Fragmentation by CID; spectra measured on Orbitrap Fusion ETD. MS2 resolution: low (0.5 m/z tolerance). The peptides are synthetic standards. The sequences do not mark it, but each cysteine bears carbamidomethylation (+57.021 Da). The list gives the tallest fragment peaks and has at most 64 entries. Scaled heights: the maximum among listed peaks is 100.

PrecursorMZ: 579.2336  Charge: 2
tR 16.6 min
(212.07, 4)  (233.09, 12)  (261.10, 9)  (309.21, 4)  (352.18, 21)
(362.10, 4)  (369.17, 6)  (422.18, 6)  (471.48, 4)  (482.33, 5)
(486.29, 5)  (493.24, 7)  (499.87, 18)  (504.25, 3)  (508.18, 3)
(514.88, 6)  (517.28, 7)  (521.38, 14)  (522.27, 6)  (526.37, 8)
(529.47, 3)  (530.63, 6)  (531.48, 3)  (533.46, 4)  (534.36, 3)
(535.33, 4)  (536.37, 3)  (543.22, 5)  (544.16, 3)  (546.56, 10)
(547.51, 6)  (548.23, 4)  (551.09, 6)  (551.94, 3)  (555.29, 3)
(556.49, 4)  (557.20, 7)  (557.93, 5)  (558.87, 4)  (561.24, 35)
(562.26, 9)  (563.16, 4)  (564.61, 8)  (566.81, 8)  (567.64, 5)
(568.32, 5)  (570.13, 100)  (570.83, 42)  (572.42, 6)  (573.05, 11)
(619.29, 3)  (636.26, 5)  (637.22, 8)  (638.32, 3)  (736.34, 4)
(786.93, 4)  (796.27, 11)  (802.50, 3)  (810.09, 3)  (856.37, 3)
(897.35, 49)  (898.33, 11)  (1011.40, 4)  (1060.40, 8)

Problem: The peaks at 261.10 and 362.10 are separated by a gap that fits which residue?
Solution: Observed 101.00, residue mass 101.05, matched to threonine (T).

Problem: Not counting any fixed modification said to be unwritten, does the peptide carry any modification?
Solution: No modification to report.

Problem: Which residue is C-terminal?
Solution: K, that is, lysine.

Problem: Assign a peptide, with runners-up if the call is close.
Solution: PYTCDVCDK [0.99]

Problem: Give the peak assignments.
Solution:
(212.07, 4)[?]  (233.09, 12)[a2]  (261.10, 9)[b2]  (309.21, 4)[?]  (352.18, 21)[?]
(362.10, 4)[b3]  (369.17, 6)[?]  (422.18, 6)[y3]  (471.48, 4)[?]  (482.33, 5)[?]
(486.29, 5)[?]  (493.24, 7)[?]  (499.87, 18)[?]  (504.25, 3)[?]  (508.18, 3)[?]
(514.88, 6)[?]  (517.28, 7)[?]  (521.38, 14)[y4]  (522.27, 6)[?]  (526.37, 8)[?]
(529.47, 3)[?]  (530.63, 6)[?]  (531.48, 3)[?]  (533.46, 4)[?]  (534.36, 3)[?]
(535.33, 4)[?]  (536.37, 3)[?]  (543.22, 5)[?]  (544.16, 3)[?]  (546.56, 10)[?]
(547.51, 6)[?]  (548.23, 4)[?]  (551.09, 6)[?]  (551.94, 3)[?]  (555.29, 3)[?]
(556.49, 4)[?]  (557.20, 7)[?]  (557.93, 5)[?]  (558.87, 4)[?]  (561.24, 35)[?]
(562.26, 9)[?]  (563.16, 4)[?]  (564.61, 8)[?]  (566.81, 8)[?]  (567.64, 5)[?]
(568.32, 5)[?]  (570.13, 100)[parent-H2O 2+]  (570.83, 42)[?]  (572.42, 6)[?]  (573.05, 11)[?]
(619.29, 3)[?]  (636.26, 5)[y5]  (637.22, 8)[b5]  (638.32, 3)[b5 isotope]  (736.34, 4)[b6]
(786.93, 4)[?]  (796.27, 11)[y6]  (802.50, 3)[?]  (810.09, 3)[?]  (856.37, 3)[?]
(897.35, 49)[y7]  (898.33, 11)[y7 isotope]  (1011.40, 4)[b8]  (1060.40, 8)[y8]

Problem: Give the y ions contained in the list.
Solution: y3, y4, y5, y6, y7 and y8.

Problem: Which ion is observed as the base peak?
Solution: m/z 570.13 is identified as parent-H2O 2+, representing the whole peptide after loss of water.

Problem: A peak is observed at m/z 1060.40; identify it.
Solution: The peak at m/z 1060.40 belongs to y8, i.e. the last 8 residues (YTCDVCDK), charge 1+.